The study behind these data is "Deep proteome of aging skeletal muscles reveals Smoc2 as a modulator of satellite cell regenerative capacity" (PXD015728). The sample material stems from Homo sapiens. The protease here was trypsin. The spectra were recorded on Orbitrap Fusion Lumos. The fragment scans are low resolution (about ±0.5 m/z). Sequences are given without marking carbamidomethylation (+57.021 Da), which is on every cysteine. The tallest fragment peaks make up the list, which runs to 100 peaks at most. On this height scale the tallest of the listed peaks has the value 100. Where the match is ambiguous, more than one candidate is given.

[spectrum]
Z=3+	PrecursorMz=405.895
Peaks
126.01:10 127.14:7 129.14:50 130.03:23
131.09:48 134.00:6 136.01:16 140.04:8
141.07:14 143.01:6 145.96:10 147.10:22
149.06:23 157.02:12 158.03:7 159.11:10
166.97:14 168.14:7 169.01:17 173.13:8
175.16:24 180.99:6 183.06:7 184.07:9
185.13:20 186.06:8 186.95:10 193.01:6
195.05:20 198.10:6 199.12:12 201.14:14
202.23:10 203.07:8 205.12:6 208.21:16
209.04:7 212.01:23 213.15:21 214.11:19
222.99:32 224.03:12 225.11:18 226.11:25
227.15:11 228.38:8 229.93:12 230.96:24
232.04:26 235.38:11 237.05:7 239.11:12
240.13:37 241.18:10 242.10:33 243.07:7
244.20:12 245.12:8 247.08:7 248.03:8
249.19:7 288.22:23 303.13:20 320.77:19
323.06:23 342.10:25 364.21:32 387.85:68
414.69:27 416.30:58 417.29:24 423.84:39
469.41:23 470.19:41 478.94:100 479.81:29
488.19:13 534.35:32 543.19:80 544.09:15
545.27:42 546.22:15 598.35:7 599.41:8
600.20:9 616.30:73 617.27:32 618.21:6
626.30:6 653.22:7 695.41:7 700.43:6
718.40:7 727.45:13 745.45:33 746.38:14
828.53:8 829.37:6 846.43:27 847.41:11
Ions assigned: {"y1 +K": 147.10, "y2 +R": 303.13, "y3 +L": 416.30, "y4 +E": 545.27, "y5 +A": 616.30, "y6 +E": 745.45, "y7 +T": 846.43, "y7++": 423.84, "y8++ +Q": 488.19, "b2 +LQ": 242.10, "b5 +QTE": 600.20, "y1-H2O": 129.14, "y5-H2O": 598.35, "b2-NH3": 225.11, "y4 iso1": 546.22, "y5 iso1": 617.27, "y6 iso1": 746.38, "y7 iso1": 847.41}
Peptide matches:
1. LQQTEAELRK	90%
Modifications: none | Formula: C51H90N16O18 | Calculated mass: 1214.6619 Da | Matched intensity: 27% | Order not shown by the fragments: L1-Q2